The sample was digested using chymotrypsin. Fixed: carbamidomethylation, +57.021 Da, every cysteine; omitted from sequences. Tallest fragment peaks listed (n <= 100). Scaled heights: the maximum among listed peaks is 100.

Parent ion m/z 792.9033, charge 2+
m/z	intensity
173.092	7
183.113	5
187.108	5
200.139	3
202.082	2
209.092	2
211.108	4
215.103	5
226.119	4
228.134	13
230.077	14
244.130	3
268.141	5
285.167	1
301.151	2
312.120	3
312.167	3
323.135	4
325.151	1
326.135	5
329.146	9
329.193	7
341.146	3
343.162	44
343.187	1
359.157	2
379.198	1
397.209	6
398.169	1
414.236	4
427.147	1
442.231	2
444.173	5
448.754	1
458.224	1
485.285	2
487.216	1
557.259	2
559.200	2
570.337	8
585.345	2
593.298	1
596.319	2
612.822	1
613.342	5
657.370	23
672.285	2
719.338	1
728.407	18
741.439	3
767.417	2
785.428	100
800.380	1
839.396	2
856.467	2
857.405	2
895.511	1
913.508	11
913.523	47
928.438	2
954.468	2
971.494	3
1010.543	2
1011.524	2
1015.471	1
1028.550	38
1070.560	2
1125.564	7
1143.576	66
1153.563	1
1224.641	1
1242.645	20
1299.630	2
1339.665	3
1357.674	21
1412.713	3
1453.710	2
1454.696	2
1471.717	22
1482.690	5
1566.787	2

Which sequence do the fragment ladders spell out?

From precursor m/z 792.9033 and charge 2+, the neutral mass comes to 1583.792 Da.

y ions, from the C-terminus, starting at water plus a proton (19.018):
y2 173.092: +154.074 = maybe G + P; order not shown
y3 329.193: +156.101 = R
y5 570.337: +241.144 = maybe L/I + Q; order not shown
y6 657.370: +87.033 = S
y7 728.407: +71.037 = A
y8 785.428: +57.021 = G
y9 913.523: +128.095 = K
y10 1028.550: +115.027 = D
y11 1143.576: +115.026 = D
y12 1242.645: +99.069 = V
y13 1357.674: +115.029 = D
y14 1471.717: +114.043 = N
Last y -> MH+ (whole peptide): 113.08 = L/I

The b series goes from the N-terminus, and its starting value is a proton (1.007):
b2 228.134: +227.127 = maybe A + R, or L/I + N, or Q + V; order not shown
b3 343.162: +115.028 = D
b4 442.231: +99.069 = V
b5 557.259: +115.028 = D
b6 672.285: +115.026 = D
b7 800.380: +128.095 = K
b8 857.405: +57.025 = G
b9 928.438: +71.033 = A
b10 1015.471: +87.033 = S
b? 1412.713: +397.242 = a gap of unknown composition
Beyond the last b ion, up to the whole peptide (MH+, less water): 154.08 = maybe G + P; order not shown

Reading, N- to C-terminus: LNDVDDKGAS[241.144 Da]R[154.074 Da] (unresolved stretches are given as masses). L stands for leucine or isoleucine, which have the same mass.

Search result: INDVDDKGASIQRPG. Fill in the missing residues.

IQ weighs 241.143, for the gap of 241.144.
PG weighs 154.074, for the gap of 154.074.
Whole peptide: calculated 1583.790 Da, measured 1583.792.

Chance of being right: 99%
What each peak is:
785.43 → y8
1143.58 → y11
913.52 → y9
343.16 → b3
1028.55 → y10
657.37 → y6
1471.72 → y14
1357.67 → y13
1242.65 → y12
728.41 → y7
230.08 → internal-ND
228.13 → b2
329.15 → internal-NDV
570.34 → y5
329.19 → y3
1125.56 → y11-H2O
173.09 → y2
444.17 → internal-NDVD
187.11 → internal-DV-CO
326.14 → b3-NH3
215.10 → internal-DV
414.24 → a4
211.11 → b2-NH3
244.13 → internal-DK
1339.67 → y13-H2O
1412.71 → b13
312.17 → y3-NH3
200.14 → a2
1011.52 → y10-NH3
301.15 → internal-DKG
442.23 → b4
359.16 → internal-DDK
485.29 → internal-SIQR
557.26 → b5
767.42 → y8-H2O
672.29 → b6
928.44 → b9
202.08 → internal-ND-CO
839.40 → b8-H2O
1453.71 → y14-H2O
1454.70 → y14-NH3
1010.54 → y10-H2O
857.41 → b8
285.17 → internal-QR
800.38 → b7
448.75 → y9-NH3(2+)
1015.47 → b10
895.51 → y9-H2O
612.82 → y12-H2O(2+)
1224.64 → y12-H2O
325.15 → b3-H2O
458.22 → internal-VDDK